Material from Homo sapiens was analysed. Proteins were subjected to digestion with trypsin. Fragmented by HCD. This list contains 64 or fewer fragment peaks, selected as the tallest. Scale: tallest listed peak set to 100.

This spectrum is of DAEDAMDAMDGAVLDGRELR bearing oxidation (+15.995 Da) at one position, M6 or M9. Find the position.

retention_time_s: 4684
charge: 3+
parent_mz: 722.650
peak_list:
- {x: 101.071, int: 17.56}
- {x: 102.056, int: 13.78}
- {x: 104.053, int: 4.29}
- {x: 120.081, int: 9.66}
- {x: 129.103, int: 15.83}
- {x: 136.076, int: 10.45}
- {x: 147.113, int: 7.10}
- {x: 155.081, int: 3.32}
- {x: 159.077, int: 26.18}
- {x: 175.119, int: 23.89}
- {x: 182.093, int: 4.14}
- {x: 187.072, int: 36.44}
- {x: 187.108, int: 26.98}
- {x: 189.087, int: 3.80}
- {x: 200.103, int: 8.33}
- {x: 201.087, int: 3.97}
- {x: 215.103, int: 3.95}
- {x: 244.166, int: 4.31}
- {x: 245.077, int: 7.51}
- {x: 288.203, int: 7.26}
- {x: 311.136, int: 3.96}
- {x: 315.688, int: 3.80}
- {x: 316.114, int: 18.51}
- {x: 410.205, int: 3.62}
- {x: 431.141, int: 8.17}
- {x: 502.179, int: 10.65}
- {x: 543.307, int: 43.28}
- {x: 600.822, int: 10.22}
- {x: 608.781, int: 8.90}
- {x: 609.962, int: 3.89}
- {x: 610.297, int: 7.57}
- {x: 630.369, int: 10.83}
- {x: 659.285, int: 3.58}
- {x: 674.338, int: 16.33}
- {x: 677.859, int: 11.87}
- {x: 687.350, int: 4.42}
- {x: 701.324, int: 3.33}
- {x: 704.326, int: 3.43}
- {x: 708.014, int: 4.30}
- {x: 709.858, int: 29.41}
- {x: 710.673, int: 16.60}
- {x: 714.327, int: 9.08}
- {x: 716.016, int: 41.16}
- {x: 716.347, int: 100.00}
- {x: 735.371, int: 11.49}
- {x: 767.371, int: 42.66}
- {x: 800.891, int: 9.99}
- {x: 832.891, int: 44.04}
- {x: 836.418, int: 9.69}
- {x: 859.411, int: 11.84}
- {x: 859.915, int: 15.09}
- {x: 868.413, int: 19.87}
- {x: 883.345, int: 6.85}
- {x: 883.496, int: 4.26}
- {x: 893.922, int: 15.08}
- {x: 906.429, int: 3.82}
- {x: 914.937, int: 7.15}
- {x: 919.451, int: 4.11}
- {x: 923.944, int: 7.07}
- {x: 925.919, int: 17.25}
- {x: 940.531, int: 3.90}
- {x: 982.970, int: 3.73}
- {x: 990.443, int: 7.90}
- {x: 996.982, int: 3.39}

M9, not M6, is consistent with y12++ at 674.338, y13++ at 709.858 and y14++ at 767.371. The site turns out to be M9: DAEDAMDAM[+15.9949]DGAVLDGRELR.

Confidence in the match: 0.99
Labelled peaks: y1+ 175.119 | y2+ 288.203 | y5+ 630.369 | y5++ 315.688 | y10++ 543.307 | y11++ 600.822 | y12++ 674.338 | y13++ 709.858 | y14++ 767.371 | y15++ 832.891 | y16++ 868.413 | y17++ 925.919 | y18++ 990.443 | b2+ 187.072 | b3+ 316.114 | b4+ 431.141 | b5+ 502.179 | y13-CH4SO++ 677.859 | y14-CH4SO++ 735.371 | y15-CH4SO++ 800.891 | y16-H2O++ 859.411 | y17-CH4SO++ 893.922 | a2+ 159.077 | parent-CH4SO+++ 701.324 | internal AE 201.087 | internal ED 245.077 | Imm-E 102.056 | Imm-M 104.053 | y16-H2O++ M+1 859.915